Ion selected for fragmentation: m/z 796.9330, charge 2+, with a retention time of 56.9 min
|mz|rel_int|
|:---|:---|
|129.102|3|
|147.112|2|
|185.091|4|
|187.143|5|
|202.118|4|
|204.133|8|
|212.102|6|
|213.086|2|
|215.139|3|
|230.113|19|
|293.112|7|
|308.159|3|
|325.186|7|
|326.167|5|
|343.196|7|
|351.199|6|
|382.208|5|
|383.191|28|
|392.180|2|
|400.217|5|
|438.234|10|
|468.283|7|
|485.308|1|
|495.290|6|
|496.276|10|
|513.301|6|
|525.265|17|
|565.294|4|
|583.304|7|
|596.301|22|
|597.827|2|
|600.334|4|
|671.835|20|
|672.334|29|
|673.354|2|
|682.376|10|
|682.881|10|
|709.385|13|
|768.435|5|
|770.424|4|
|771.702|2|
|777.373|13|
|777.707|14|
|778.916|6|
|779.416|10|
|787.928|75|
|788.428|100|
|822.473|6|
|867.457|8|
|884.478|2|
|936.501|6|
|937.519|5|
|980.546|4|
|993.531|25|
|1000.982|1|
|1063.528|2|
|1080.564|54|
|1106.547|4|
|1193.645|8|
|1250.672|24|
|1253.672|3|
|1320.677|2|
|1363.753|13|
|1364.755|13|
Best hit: QTLGLSGNLIASSFGK
Estimated confidence: firm
Formula: C70H117N19O23 | Calculated mass: 1591.8570 Da | Error: -3.5 ppm | Explained intensity: 79% | Protein: 4'-phosphopantetheine phosphatase (PANK4, Q9NVE7) | Organism: Homo sapiens | Precursor neutral mass: 1591.851 Da
Fragment ions: 129.102 [y1-H2O], 147.112 [y1], 187.143 [internal TL-CO], 202.118 [a2], 204.133 [y2], 212.102 [b2-H2O], 213.086 [b2-NH3], 215.139 [internal TL], 230.113 [b2], 325.186 [b3-H2O], 326.167 [b3-NH3], 343.196 [b3], 351.199 [y3], 382.208 [b4-H2O], 383.191 [b4-NH3], 400.217 [b4], 438.234 [y4], 485.308 [a5], 495.290 [b5-H2O], 496.276 [b5-NH3], 513.301 [b5], 525.265 [y5], 583.304 [b6-NH3], 596.301 [y6], 600.334 [b6], 682.376 [y14^2+], 682.881 [y14^2+ M+1], 709.385 [y7], 787.928 [precursor-H2O^2+], 788.428 [precursor-H2O^2+ M+1], 822.473 [y8], 867.457 [b9-NH3], 884.478 [b9], 980.546 [b10-NH3], 993.531 [y10], 1063.528 [y11-NH3], 1080.564 [y11], 1193.645 [y12], 1250.672 [y13], 1363.753 [y14], 1364.755 [y14 M+1]

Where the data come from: The biological material was derived from Homo sapiens. Acquired with HCD fragmentation.